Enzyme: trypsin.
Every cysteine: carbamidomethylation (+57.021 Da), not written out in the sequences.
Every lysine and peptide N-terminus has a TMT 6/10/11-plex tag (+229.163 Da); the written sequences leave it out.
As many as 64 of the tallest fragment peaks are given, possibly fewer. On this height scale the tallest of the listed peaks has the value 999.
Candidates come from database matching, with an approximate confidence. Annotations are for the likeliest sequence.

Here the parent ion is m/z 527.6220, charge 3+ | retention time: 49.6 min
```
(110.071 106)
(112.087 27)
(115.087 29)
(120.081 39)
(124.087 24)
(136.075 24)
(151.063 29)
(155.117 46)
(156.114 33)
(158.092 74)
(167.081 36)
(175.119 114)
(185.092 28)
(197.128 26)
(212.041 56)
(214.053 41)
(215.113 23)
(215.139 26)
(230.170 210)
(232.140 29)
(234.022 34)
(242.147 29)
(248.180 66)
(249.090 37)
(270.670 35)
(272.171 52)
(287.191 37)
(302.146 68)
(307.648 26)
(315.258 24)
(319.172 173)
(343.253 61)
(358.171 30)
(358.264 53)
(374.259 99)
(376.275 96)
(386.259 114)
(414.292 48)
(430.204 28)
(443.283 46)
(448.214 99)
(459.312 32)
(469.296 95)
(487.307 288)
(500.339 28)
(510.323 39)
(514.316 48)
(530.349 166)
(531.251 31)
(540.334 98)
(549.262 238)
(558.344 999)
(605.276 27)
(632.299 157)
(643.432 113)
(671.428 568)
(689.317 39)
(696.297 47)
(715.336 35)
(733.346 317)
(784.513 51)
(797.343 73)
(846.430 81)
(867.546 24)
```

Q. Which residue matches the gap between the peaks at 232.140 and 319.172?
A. Gap: 87.032 | Match: serine (S) | Residue mass: 87.032

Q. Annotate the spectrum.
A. 175.119 = y1 +R, 232.140 = y2 +G, 319.172 = y3 +S, 448.214 = y4 +E, 549.262 = y5 +T, 696.297 = y6 +M(ox), 797.343 = y7 +T, 287.191 = b1 +G, 386.259 = b2 +V, 487.307 = b3 +T, 558.344 = b4 +A, 671.428 = b5 +I, 784.513 = b6 +I, 158.092 = y1-NH3, 215.113 = y2-NH3, 302.146 = y3-NH3, 430.204 = y4-H2O, 531.251 = y5-H2O, 632.299 = y6-CH4SO, 733.346 = y7-CH4SO, 846.430 = y8-CH4SO, 469.296 = b3-H2O, 540.334 = b4-H2O, 867.546 = b7-H2O, 358.264 = a2, 459.312 = a3, 530.349 = a4, 643.432 = a5, 197.128 = internal-IT-H2O, 215.139 = internal-IT, 249.090 = internal-TM(ox), 112.087 = R-NH3 immonium, 230.170 = cleaved tag

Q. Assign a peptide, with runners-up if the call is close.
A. GVTAIITM(ox)TESGR (near certain)

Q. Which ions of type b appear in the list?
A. b1, b2, b3, b4, b5 and b6.

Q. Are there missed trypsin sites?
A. No missed cleavages.